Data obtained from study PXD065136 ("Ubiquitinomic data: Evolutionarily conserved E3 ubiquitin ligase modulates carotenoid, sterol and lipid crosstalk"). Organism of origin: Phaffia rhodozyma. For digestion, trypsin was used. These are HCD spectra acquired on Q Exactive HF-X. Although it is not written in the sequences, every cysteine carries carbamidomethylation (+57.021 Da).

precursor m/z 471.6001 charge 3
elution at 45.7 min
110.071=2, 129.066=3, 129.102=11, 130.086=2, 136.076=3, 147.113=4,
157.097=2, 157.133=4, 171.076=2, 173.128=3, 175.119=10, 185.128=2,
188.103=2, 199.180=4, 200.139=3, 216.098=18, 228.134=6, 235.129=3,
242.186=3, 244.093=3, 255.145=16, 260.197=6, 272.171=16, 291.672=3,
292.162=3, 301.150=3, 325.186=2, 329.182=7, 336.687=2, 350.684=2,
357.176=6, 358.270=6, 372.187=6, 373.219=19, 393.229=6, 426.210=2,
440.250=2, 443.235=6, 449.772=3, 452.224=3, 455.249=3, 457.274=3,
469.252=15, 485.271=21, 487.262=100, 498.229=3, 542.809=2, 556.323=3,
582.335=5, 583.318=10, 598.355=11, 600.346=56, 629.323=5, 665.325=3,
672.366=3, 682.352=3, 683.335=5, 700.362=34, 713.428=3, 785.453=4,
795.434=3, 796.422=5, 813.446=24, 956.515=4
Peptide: TNLKGDALLNTPR
Confidence: 99%
Not ruled out: none close
Elemental formula: C60H105N19O20; Precursor mass error: +0.1 ppm; Backbone bonds with an ion: 10 of 12; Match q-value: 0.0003; Protein match: Malic enzyme (A0A0F7SWB5); Residues: 45-57; Protein's organism: Phaffia rhodozyma; Order not fixed by the main ion series: T1-N2, G5-D6
Ions assigned:
110.071=2 [?], 129.066=3 [?], 129.102=11 [?], 130.086=2 [?], 136.076=3 [?], 147.113=4 [?],
157.097=2 [?], 157.133=4 [internal-AL-CO], 171.076=2 [?], 173.128=3 [?], 175.119=10 [y1], 185.128=2 [internal-AL],
188.103=2 [a2], 199.180=4 [?], 200.139=3 [internal-NL-CO], 216.098=18 [b2], 228.134=6 [internal-NL], 235.129=3 [y4-H2O++],
242.186=3 [internal-LK], 244.093=3 [internal-GDA], 255.145=16 [y2-NH3], 260.197=6 [?], 272.171=16 [y2], 291.672=3 [y5-H2O++],
292.162=3 [y5-NH3++], 301.150=3 [internal-KGD], 325.186=2 [?], 329.182=7 [b3], 336.687=2 [?], 350.684=2 [b7++],
357.176=6 [internal-GDAL], 358.270=6 [?], 372.187=6 [internal-KGDA], 373.219=19 [y3], 393.229=6 [?], 426.210=2 [?],
440.250=2 [b4-NH3], 443.235=6 [?], 449.772=3 [?], 452.224=3 [?], 455.249=3 [?], 457.274=3 [b4],
469.252=15 [y4-H2O], 485.271=21 [?], 487.262=100 [y4], 498.229=3 [?], 542.809=2 [y10++], 556.323=3 [?],
582.335=5 [y5-H2O], 583.318=10 [y5-NH3], 598.355=11 [?], 600.346=56 [y5], 629.323=5 [b6], 665.325=3 [?],
672.366=3 [a7], 682.352=3 [b7-H2O], 683.335=5 [b7-NH3], 700.362=34 [b7], 713.428=3 [y6], 785.453=4 [a8],
795.434=3 [b8-H2O], 796.422=5 [b8-NH3], 813.446=24 [b8], 956.515=4 [y9]